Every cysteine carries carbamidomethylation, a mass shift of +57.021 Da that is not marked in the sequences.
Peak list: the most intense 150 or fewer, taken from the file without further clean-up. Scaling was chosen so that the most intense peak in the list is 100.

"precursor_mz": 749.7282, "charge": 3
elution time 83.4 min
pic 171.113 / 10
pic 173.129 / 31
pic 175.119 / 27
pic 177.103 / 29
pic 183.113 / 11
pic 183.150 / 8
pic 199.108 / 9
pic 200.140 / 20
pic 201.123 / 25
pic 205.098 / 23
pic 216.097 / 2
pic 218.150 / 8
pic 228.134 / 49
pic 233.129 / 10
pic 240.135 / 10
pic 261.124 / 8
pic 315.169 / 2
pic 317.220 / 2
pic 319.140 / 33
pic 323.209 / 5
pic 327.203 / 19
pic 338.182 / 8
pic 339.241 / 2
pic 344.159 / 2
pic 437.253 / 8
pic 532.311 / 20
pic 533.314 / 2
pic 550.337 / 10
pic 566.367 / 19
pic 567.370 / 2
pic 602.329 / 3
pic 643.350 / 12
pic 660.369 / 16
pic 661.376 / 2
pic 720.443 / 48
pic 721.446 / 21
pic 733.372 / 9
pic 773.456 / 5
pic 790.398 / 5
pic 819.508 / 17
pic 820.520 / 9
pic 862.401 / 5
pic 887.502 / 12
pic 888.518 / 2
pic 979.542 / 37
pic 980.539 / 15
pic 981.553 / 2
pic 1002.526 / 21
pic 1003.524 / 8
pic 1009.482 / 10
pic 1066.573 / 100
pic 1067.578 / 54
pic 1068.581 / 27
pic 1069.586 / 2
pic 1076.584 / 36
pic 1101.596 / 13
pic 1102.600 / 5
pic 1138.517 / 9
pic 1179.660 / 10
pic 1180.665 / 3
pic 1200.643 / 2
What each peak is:
m/z 218.150: y2
m/z 317.220: y3
m/z 532.311: y5
m/z 660.369: y6
m/z 773.456: y7
m/z 887.502: y8
m/z 1002.526: y9
m/z 1101.596: y10
m/z 261.124: b2
m/z 200.140: y2-H2O
m/z 201.123: y2-NH3
m/z 643.350: y6-NH3
m/z 344.159: b3-H2O
m/z 233.129: a2
m/z 533.314: y5+i
m/z 661.376: y6+i
m/z 1003.524: y9+i
m/z 1102.600: y10+i
Putative peptide: YPTMSPLKEVVDNIQSQVAK (prob. 99%)
Elemental formula: C99H163N25O32S | Monoisotopic mass: 2246.1617 Da | Share of listed intensity explained: 20% | Cleavages seen: 9 of 19 | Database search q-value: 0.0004 | Species: Arabidopsis thaliana | Neutral mass: 2246.163 Da

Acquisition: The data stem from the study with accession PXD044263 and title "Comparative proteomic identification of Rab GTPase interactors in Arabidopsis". The sample material stems from Arabidopsis thaliana. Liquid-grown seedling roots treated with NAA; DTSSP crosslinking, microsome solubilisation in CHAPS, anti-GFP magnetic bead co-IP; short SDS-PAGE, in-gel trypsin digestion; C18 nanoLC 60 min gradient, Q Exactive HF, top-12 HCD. The sample: strain: Col-0; material: roots; treatment: naphthyl acetic acid; dose: 5 µM; time: 3 days after treatment (17 days growth); medium: 0.3x Murashige and Skoog, 1% sucrose, liquid; extract: anti-GFP co-immunoprecipitation of crosslinked microsomes. Enzyme used for proteolysis: trypsin.